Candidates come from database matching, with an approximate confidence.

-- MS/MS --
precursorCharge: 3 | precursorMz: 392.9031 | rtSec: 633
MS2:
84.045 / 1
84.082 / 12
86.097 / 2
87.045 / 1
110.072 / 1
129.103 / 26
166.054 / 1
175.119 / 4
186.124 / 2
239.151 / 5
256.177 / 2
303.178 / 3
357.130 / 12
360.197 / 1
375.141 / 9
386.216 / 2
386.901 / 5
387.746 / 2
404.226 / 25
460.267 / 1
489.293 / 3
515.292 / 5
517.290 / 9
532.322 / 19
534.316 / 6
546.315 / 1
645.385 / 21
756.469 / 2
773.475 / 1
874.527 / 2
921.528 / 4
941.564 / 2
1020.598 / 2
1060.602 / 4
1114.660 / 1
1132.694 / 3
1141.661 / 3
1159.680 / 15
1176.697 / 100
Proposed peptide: VRFGGKKTQR
ID confidence: confident, 99%
Competing matches: n/a
Mods: none
Error: -1.1 ppm
Matched intensity: 71%
Bonds covered: 7 of 9
Protein: 5'-3' exoribonuclease 1 (XRN1, Q8IZH2)
Organism: Homo sapiens
Residues whose order the peaks leave open: V1-R2, F3-G4
Marked peaks: 175.119 = y1 | 303.178 = y2 | 404.226 = y3 | 532.322 = y4 | 921.528 = y8 | 256.177 = b2 | 460.267 = b4 | 517.290 = b5 | 645.385 = b6 | 773.475 = b7 | 874.527 = b8 | 515.292 = y4-NH3 | 1060.602 = y9-NH3 | 239.151 = b2-NH3 | 386.216 = b3-NH3 | 489.293 = a5 | 386.901 = parent-H2O³⁺ | 1176.697 = parent | 84.045 = immonium Q-NH3 | 84.082 = immonium K-NH3

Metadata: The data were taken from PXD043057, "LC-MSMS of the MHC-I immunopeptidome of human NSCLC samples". Sample from Homo sapiens. Frozen tumor tissue homogenized in CHAPS lysis buffer; MHC I complexes immunoprecipitated with W6/32 antibody beads, acid-eluted, peptides desalted on C18 stage tips; label-free nanoLC-MS/MS (C18, positive mode) on Q Exactive HF or Orbitrap Exploris 480. Conditions of this sample: material: lung tumor tissue; clinical group: non-small cell lung carcinoma; extract: MHC class I immunoprecipitation (W6/32), eluted peptides. The peptides were analyzed without enzymatic digestion.